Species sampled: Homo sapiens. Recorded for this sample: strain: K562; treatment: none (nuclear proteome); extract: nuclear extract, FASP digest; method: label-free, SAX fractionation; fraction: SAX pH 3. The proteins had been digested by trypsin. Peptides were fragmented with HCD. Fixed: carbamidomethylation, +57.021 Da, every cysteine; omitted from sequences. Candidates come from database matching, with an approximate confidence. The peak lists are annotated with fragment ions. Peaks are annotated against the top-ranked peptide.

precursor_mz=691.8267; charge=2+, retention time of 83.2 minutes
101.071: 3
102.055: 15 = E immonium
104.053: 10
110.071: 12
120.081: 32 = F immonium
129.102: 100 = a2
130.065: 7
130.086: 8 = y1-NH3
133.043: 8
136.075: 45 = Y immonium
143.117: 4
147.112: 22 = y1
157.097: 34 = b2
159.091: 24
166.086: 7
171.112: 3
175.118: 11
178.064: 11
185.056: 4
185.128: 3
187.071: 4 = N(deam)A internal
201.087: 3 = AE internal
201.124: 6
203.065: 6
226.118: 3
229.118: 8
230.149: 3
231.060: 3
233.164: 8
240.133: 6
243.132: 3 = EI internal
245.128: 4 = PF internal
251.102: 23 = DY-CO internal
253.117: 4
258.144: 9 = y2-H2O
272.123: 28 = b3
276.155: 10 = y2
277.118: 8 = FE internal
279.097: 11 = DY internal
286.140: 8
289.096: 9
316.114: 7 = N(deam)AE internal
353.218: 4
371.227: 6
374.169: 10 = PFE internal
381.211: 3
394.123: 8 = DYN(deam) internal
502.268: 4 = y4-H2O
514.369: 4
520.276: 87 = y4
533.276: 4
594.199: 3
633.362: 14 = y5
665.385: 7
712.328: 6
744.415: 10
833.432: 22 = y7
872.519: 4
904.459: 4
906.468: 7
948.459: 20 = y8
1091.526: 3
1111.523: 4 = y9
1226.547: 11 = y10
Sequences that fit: {"GVDYN(deam)AEIPFEK": "99%"}
Modified residues: deamidation on N5
Chemical formula: C63H91N13O22
Calculated monoisotopic mass: 1381.6402 Da
Error: -1.0 ppm
Intensity explained: 70%
Source protein: Cell division cycle 5-like protein (CDC5L, Q99459)
Protein positions: 207-218
Species: Homo sapiens
Neutral mass: 1381.639 Da
Residues the ladder does not order: G1-V2, A6-E7, P9-F10